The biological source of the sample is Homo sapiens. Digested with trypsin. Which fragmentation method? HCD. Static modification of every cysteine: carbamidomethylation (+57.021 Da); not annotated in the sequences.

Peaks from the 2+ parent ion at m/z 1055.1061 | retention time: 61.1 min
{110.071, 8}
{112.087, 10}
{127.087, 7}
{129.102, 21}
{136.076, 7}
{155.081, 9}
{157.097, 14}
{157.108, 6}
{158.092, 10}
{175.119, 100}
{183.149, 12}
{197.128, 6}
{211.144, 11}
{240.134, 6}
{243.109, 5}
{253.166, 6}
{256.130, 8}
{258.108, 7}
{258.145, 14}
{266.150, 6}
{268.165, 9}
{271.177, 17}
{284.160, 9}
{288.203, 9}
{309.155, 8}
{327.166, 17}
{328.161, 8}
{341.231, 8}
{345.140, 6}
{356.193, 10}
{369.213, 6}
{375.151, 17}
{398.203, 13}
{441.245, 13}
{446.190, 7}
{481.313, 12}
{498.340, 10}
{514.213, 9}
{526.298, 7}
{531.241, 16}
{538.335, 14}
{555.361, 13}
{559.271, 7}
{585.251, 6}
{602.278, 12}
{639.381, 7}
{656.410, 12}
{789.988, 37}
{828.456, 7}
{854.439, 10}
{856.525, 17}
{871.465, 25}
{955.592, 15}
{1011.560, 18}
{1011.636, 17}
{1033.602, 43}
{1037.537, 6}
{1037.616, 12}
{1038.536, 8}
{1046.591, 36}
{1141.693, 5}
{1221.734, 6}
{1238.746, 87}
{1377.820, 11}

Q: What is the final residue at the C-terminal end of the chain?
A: Residue: arginine (R).

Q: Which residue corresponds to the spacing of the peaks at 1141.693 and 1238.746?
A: That is a gap of 97.053, so it matches proline (P) (residue mass 97.053).

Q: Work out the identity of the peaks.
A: 175.119 = y1, 1238.746 = y12, 789.988 = y15++, 1046.591 = precursor-NH3++, 871.465 = b8, 129.102 = a1, 375.151 = int(TSAD), 327.166 = b3-H2O, 271.177 = y2-NH3, 856.525 = y8, 531.241 = b5, 955.592 = y9, 258.145 = b2, 538.335 = y5-NH3, 157.097 = b1, 398.203 = b4-H2O, 555.361 = y5, 602.278 = b6, 183.149 = int(PL-CO), 481.313 = y4-NH3, 656.410 = y6, 1377.820 = y13-NH3, 211.144 = int(PL), 854.439 = b8-NH3, 158.092 = y1-NH3, 498.340 = y4, 112.087 = Imm-R-NH3, 268.165 = int(GPL), 155.081 = int(GP), 288.203 = y2, 284.160 = int(PSV), 341.231 = int(ALR), 1038.536 = b10-H2O 13C, 256.130 = int(TGP), 639.381 = y6-NH3, 127.087 = int(GP-CO), 258.108 = int(ADA), 369.213 = int(ITGP), 1037.537 = b10-H2O, 266.150 = int(PSV-H2O), 345.140 = int(SADA), 240.134 = b2-H2O, 157.108 = y1-H2O, 1141.693 = y11

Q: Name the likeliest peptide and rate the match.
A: (carb)-LTSADALRPSVVSITGPLIR, 99%

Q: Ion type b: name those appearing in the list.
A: b1, b2, b5, b6 and b8.

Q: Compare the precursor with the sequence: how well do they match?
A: The error is +1.1 ppm, given a calculated m/z of 1055.1050.